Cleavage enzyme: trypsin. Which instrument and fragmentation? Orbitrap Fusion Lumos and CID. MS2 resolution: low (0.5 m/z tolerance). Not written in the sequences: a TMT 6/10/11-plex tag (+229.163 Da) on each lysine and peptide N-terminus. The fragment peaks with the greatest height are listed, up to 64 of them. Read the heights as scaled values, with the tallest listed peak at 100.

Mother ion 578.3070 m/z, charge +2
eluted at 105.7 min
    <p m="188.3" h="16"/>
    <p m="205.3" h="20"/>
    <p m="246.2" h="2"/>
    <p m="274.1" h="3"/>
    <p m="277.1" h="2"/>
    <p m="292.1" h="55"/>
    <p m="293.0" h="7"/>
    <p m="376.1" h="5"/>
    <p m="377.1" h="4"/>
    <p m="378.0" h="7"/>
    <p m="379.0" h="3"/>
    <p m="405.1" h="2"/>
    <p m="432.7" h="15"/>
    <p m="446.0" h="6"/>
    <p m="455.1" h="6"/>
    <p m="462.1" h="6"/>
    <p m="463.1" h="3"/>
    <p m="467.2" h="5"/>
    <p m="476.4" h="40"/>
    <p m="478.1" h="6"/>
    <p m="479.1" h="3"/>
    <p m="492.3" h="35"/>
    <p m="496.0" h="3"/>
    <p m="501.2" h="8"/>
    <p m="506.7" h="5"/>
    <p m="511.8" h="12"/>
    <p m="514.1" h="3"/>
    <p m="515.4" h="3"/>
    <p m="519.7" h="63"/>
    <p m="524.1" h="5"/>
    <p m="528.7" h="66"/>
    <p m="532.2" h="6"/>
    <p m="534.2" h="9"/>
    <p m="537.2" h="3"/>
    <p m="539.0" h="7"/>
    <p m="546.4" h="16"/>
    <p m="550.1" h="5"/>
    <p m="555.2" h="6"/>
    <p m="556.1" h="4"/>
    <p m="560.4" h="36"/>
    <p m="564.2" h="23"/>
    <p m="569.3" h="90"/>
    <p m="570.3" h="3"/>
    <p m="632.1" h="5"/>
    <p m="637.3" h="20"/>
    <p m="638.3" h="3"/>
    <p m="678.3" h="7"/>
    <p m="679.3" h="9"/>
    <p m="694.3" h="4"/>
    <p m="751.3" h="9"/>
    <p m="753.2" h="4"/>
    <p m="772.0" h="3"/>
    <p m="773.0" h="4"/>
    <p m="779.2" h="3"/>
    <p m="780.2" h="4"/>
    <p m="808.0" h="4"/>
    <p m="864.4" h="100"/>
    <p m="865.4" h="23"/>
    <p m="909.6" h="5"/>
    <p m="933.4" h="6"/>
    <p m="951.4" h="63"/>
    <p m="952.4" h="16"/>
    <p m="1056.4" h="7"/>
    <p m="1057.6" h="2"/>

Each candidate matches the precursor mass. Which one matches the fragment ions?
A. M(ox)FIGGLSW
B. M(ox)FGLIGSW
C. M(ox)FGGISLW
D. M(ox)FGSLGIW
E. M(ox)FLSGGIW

M(ox)FIGGLSW, choice A. b and y ions that find a matching peak: 14 for A, 10 for B, 9 for C, 6 for D and 9 for E.

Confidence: firm
Ion assignments: b6 = 864.4; parent-18^2 = 569.3; b7 = 951.4; y2 = 292.1; b6 M+1 = 865.4; b3 = 637.3; b7 M+1 = 952.4; b5 = 751.3; y5-18 = 501.2; b7-18 = 933.4; y4 = 462.1; b2 = 524.1; b4 = 694.3; b1 = 377.1; y2-18 = 274.1; b3 M+1 = 638.3; y3 = 405.1